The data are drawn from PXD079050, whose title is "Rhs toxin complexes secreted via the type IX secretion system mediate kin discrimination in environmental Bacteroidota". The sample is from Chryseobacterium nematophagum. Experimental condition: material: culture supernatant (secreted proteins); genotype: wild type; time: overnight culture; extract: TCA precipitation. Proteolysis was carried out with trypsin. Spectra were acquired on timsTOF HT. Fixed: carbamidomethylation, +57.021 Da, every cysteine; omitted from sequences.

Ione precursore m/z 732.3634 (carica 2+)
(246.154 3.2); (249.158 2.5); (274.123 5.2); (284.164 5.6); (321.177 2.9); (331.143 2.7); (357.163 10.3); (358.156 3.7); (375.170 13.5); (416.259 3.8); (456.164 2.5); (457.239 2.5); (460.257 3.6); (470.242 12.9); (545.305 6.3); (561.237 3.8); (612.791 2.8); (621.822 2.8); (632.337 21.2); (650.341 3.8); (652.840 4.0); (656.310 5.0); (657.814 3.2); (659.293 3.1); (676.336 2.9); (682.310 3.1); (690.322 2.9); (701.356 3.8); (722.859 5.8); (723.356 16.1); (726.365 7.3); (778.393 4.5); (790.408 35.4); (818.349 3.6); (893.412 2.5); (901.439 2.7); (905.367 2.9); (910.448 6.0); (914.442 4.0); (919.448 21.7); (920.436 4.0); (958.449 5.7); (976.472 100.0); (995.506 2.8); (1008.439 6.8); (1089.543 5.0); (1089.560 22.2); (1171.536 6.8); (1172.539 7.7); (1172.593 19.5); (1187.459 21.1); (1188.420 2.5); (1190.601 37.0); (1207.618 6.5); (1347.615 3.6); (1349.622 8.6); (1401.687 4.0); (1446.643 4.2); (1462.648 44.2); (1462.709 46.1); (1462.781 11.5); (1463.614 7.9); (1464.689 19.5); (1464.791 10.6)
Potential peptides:
1. LCTIGEGTSEIQR (prob. 99%)
Mods: only the fixed ones; Calculated monoisotopic mass: 1462.7086 Da; Matched intensity: 50%; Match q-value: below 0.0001; Order not fixed by the main ion series: L1-C2, G7-T8, I11-R13
Explained peaks:
(246.154 3.2) (?); (249.158 2.5) (?); (274.123 5.2) (b2); (284.164 5.6) (?); (321.177 2.9) (?); (331.143 2.7) (?); (357.163 10.3) (b3-H2O); (358.156 3.7) (?); (375.170 13.5) (b3); (416.259 3.8) (y3); (456.164 2.5) (?); (457.239 2.5) (?); (460.257 3.6) (?); (470.242 12.9) (b4-H2O); (545.305 6.3) (y4); (561.237 3.8) (?); (612.791 2.8) (?); (621.822 2.8) (?); (632.337 21.2) (y5); (650.341 3.8) (?); (652.840 4.0) (?); (656.310 5.0) (b6-H2O); (657.814 3.2) (?); (659.293 3.1) (?); (676.336 2.9) (?); (682.310 3.1) (?); (690.322 2.9) (?); (701.356 3.8) (?); (722.859 5.8) (?); (723.356 16.1) (precursor-H2O^2+); (726.365 7.3) (?); (778.393 4.5) (?); (790.408 35.4) (y7); (818.349 3.6) (?); (893.412 2.5) (?); (901.439 2.7) (y8-H2O); (905.367 2.9) (?); (910.448 6.0) (?); (914.442 4.0) (?); (919.448 21.7) (y8); (920.436 4.0) (?); (958.449 5.7) (?); (976.472 100.0) (y9); (995.506 2.8) (?); (1008.439 6.8) (?); (1089.543 5.0) (?); (1089.560 22.2) (y10); (1171.536 6.8) (?); (1172.539 7.7) (?); (1172.593 19.5) (y11-H2O); (1187.459 21.1) (?); (1188.420 2.5) (?); (1190.601 37.0) (y11); (1207.618 6.5) (?); (1347.615 3.6) (?); (1349.622 8.6) (?); (1401.687 4.0) (?); (1446.643 4.2) (?); (1462.648 44.2) (?); (1462.709 46.1) (?); (1462.781 11.5) (?); (1463.614 7.9) (?); (1464.689 19.5) (?); (1464.791 10.6) (?)